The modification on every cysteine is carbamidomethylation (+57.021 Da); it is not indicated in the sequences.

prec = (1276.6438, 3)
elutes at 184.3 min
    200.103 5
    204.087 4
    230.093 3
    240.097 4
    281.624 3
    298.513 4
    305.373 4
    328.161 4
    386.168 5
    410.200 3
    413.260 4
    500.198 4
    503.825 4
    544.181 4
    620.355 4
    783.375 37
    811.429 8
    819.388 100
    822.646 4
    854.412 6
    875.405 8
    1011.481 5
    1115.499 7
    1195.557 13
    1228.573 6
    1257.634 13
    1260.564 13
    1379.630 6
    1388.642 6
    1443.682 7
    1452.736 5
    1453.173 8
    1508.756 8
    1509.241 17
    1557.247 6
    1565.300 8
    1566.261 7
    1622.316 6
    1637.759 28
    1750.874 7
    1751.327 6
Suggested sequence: AQQEQLLLQKQLQQQ(+0.98)QQQPPSQLCTAPASSHER 15% or AQQEQLLLQKQLQQ(+0.98)QQQQPPSQLCTAPASSHER 15% or AQQEQLLLQKQLQ(+0.98)QQQQQPPSQLCTAPASSHER 15% or AQQEQLLLQ(+0.98)KQLQQQQQQPPSQLCTAPASSHER 10%
The peaks do not settle the modification site.
Measured neutral mass: 3826.910 Da
Fragment ions under the best match: [(819.388, "y15^2"), (783.375, "y7"), (1637.759, "y15"), (1509.241, "y26^2"), (1195.557, "y21-NH3^2"), (811.429, "b7"), (1750.874, "y30^2"), (1443.682, "y13"), (1115.499, "y10"), (854.412, "y8"), (1228.573, "y11"), (1622.316, "y28^2"), (386.168, "internal-QQE"), (1011.481, "y18^2"), (200.103, "b2"), (328.161, "b3"), (410.200, "internal-QPPS")]

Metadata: Species sampled: Homo sapiens. Sample conditions: material: cell lysate tryptic digest; method: 1D RP UHPLC-MS/MS, 480 min gradient. Enzyme used for proteolysis: trypsin. Fragmentation method: HCD.